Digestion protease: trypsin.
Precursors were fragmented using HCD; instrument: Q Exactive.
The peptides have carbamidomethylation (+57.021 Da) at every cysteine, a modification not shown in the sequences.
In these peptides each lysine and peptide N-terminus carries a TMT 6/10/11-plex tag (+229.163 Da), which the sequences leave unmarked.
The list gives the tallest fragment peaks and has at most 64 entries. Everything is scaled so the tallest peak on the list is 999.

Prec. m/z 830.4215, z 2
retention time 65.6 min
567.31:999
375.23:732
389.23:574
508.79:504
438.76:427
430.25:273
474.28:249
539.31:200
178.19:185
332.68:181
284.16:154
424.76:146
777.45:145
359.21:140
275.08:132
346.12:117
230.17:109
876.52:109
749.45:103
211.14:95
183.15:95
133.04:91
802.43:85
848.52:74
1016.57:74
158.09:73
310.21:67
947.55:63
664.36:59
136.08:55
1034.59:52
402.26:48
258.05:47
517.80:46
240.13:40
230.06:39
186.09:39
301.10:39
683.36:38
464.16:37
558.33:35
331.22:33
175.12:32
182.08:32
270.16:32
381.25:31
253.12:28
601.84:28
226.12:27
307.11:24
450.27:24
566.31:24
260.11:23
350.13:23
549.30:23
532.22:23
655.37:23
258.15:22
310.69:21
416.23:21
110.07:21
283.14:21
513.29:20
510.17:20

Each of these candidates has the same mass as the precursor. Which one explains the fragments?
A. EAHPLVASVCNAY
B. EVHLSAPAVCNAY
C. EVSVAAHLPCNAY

The peptide is EAHPLVASVCNAY (A).

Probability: 99%
Ions assigned:
ion	m/z
imm. H	110.07
imm. C(cam)	133.04
imm. Y	136.08
internal NA-CO	158.09
y1	182.08
internal PL-CO	183.15
internal NA	186.09
internal PL	211.14
whole tag	230.17
internal VAS-H2O	240.13
y2	253.12
internal VAS	258.15
internal VC	260.11
internal CN	275.08
internal PLV	310.21
a1	331.22
internal CNA	346.12
y3-NH3	350.13
b1	359.21
internal PLVA	381.25
a2	402.26
b2	430.25
b6(2+)	438.76
b7(2+)	474.28
b8-H2O(2+)	508.79
y4-NH3	510.17
b8(2+)	517.80
a3	539.31
b3-H2O	549.30
b9-H2O(2+)	558.33
b3	567.31
b4	664.36
a5	749.45
b5	777.45
a6	848.52
b6	876.52
b7	947.55
b8-H2O	1016.57
b8	1034.59